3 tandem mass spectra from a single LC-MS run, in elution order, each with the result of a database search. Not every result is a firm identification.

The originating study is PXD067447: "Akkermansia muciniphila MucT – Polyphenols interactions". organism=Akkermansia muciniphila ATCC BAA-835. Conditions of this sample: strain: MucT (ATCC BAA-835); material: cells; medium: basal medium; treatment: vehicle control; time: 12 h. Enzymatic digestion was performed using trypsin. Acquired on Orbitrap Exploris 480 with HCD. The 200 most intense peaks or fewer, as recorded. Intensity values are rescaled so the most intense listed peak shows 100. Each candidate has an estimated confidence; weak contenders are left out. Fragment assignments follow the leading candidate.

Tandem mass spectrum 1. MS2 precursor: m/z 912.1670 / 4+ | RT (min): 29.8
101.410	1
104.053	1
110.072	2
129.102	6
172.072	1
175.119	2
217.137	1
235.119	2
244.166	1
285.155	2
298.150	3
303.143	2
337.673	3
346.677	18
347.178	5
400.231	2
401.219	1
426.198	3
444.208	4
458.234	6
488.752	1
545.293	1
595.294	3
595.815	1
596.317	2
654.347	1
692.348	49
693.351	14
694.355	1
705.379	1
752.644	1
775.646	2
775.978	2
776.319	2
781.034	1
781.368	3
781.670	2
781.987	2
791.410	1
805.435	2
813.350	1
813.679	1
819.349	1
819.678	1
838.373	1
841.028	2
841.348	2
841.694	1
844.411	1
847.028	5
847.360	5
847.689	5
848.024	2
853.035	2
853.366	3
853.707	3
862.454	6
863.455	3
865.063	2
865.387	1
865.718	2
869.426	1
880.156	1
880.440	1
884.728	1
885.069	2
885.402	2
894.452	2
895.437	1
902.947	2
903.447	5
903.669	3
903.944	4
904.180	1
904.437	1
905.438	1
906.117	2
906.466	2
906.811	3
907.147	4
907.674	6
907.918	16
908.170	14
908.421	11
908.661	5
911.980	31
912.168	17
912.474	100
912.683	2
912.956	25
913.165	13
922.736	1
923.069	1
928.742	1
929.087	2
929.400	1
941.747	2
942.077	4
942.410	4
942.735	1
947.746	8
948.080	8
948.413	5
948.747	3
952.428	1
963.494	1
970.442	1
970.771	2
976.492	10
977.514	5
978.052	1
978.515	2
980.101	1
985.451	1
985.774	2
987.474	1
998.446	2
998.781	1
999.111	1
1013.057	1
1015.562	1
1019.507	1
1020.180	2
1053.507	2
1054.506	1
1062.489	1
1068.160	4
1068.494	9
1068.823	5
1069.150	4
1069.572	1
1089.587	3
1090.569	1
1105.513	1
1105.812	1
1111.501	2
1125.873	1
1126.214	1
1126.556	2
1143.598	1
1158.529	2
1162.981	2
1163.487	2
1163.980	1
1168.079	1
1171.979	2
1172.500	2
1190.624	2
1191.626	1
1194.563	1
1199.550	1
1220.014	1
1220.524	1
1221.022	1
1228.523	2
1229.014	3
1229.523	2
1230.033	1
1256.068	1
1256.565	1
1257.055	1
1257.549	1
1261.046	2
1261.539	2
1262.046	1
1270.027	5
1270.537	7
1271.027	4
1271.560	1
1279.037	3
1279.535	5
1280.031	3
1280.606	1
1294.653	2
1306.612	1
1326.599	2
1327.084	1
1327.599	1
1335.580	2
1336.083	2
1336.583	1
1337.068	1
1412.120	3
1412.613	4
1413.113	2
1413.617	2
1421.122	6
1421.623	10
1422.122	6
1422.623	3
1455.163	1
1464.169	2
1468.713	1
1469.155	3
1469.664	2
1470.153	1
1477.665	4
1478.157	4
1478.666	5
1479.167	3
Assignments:
175.119: y1
401.219: y3
458.234: y4
595.294: y5
298.150: y5^2
692.348: y6
346.677: y6^2
805.435: y7
862.454: y8
976.492: y9
488.752: y9^2
1089.587: y10
545.293: y10^2
1190.624: y11
595.815: y11^2
781.034: y22^3
865.063: y24^3
952.428: y26^3
1068.160: y29^3
444.208: b4
654.347: b6
791.410: b7
1053.507: b9
838.373: b14^2
752.644: b20^3
1171.979: b21^2
781.670: b21^3
1228.523: b22^2
819.349: b22^3
1279.037: b23^2
853.035: b23^3
1335.580: b24^2
928.742: b25^3
1421.122: b26^2
947.746: b26^3
1477.665: b27^2
985.451: b27^3
337.673: y6-H2O^2
426.198: b4-H2O
1162.981: b21-H2O^2
1220.014: b22-NH3^2
1270.027: b23-H2O^2
1326.599: b24-H2O^2
1327.084: b24-NH3^2
1412.120: b26-H2O^2
1469.155: b27-NH3^2
907.674: parent-H2O^4
907.918: parent-NH3^4
912.168: parent^4
172.072: NG internal
235.119: PH internal
285.155: ING internal
104.053: immonium M
110.072: immonium H
347.178: y6^2+i
693.351: y6+i
694.355: y6+2i
781.368: y22^3+i
819.678: b22^3+i
853.366: b23^3+i
853.707: b23^3+2i
863.455: y8+i
908.170: parent-NH3^4+i
908.421: parent-NH3^4+2i
948.080: b26^3+i
948.413: b26^3+2i
948.747: b26^3+3i
1054.506: b9+i
1068.494: y29^3+i
1068.823: y29^3+2i
1069.150: y29^3+3i
1163.487: b21-H2O^2+i
1163.980: b21-H2O^2+2i
1191.626: y11+i
1220.524: b22-NH3^2+i
1221.022: b22-NH3^2+2i
1270.537: b23-H2O^2+i
1279.535: b23^2+i
1280.031: b23^2+2i
1336.083: b24^2+i
1336.583: b24^2+2i
1412.613: b26-H2O^2+i
1413.113: b26-H2O^2+2i
1413.617: b26-H2O^2+3i
1421.623: b26^2+i
1422.122: b26^2+2i
1422.623: b26^2+3i
1469.664: b27-NH3^2+i
1478.157: b27^2+i
1478.666: b27^2+2i
1479.167: b27^2+3i
Proposed sequence: EGKEPIHFDHDCRE[-18.0106]GICGM[+15.9949]CSLTINGIPHGPER (very weak, 35%); alternatively EGKEPIHFDHD[-18.0106]CREGICGM[+15.9949]CSLTINGIPHGPER (very weak, 30%); alternatively EGKEPIHFDHDCREGICGM[+15.9949]CS[-18.0106]LTINGIPHGPER (very weak, 15%)

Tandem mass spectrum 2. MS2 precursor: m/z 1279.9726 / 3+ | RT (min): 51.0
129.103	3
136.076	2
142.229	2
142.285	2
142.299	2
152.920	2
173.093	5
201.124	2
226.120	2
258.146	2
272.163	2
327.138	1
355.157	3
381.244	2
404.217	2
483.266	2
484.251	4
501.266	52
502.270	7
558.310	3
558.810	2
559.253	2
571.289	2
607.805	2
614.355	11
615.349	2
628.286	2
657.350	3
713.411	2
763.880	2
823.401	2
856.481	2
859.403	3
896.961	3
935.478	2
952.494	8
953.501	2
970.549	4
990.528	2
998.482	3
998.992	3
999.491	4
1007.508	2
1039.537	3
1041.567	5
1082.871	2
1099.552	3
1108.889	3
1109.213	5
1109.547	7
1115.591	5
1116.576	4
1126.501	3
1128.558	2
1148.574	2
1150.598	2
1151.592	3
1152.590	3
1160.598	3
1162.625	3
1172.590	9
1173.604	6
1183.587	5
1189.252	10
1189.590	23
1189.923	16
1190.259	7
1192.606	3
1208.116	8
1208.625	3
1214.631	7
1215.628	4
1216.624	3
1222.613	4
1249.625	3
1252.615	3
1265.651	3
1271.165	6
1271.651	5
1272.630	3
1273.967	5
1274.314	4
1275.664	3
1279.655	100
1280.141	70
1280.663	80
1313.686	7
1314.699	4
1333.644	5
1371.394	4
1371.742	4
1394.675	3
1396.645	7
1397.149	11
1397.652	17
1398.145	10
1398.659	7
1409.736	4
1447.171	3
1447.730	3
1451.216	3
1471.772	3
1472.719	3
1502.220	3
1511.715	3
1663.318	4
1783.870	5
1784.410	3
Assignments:
404.217: y3
501.266: y4
614.355: y5
713.411: y6
1041.567: y9
1172.590: y10
1271.651: y11
1472.719: y13
381.244: b4
484.251: b5
571.289: b6
952.494: b10
1214.631: b12
1313.686: b13
129.103: y1-H2O
258.146: y2-H2O
1783.870: y16-NH3
1007.508: y18-NH3^2
935.478: b10-NH3
1273.967: parent-NH3^3
201.124: LS internal
226.120: PQ internal
355.157: PQE internal
136.076: immonium Y
502.270: y4+i
953.501: b10+i
1173.604: y10+i
1215.628: b12+i
1216.624: b12+2i
1314.699: b13+i
Proposed sequence: APLVCSPGNIYVVSSGMMTENTLSNVMAEQVLPQEK selected as M+1 (moderate, 80%); alternatively APLVCSPGNIYVVSSGMMTEN[+0.9840]TLSNVMAEQVLPQEK (very weak, 5%)
Source protein: Beta-lactamase domain protein (Amuc_1883, B2UN86)

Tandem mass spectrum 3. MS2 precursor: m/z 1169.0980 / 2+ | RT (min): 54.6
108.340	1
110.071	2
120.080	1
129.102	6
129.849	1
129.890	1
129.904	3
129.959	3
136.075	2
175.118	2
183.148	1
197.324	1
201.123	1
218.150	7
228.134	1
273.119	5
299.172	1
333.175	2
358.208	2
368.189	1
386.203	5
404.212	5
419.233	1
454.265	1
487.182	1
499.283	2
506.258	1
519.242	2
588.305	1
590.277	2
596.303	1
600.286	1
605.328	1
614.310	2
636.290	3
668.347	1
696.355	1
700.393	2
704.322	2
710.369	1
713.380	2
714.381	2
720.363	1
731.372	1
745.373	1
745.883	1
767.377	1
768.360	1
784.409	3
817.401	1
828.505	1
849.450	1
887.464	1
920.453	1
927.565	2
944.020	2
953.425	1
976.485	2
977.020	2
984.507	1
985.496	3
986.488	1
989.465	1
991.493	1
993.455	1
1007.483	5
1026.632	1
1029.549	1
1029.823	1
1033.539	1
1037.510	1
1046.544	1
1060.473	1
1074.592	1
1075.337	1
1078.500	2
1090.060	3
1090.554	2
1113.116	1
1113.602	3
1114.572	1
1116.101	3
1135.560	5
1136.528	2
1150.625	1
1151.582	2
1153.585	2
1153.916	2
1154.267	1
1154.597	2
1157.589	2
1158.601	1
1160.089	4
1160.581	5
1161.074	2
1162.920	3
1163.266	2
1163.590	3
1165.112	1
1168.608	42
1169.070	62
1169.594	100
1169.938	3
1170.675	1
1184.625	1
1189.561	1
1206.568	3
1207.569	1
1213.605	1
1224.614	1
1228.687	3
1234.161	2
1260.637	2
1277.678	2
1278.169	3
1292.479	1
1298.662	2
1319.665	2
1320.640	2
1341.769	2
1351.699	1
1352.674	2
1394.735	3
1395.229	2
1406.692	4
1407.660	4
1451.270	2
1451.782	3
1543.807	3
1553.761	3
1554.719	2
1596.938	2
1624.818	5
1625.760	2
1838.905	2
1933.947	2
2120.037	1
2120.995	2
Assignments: nothing assigned
Proposed sequence: unassigned